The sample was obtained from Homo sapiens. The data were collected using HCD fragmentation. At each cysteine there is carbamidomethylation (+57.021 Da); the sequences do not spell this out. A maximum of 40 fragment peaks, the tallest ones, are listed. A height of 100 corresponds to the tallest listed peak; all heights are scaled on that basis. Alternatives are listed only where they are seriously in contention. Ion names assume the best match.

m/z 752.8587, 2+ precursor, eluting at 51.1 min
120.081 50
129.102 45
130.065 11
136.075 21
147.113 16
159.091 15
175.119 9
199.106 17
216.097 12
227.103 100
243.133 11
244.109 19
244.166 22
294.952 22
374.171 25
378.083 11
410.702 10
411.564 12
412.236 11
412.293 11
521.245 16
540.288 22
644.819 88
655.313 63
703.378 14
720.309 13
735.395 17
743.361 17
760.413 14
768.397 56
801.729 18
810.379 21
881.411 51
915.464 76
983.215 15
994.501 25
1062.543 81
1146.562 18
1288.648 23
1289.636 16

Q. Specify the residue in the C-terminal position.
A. K, lysine.

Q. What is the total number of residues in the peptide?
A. 13 amino acid residues.

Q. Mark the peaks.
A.
- y1 +K, 147.113
- y4 +GHA, 412.236
- y5 +Q, 540.288
- y6 +D, 655.313
- y7 +I, 768.397
- y8 +F, 915.464
- y9 +F, 1062.543
- y11 +PE, 1288.648
- y11^2, 644.819
- y1-H2O, 129.102
- TP internal, 199.106
- PE internal, 227.103
- PEF internal, 374.171
- imm(F), 120.081

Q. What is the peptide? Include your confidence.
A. DTPEFFIDQGHAK 99%

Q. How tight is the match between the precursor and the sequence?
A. The error is +2.3 ppm, given a calculated m/z of 752.8570.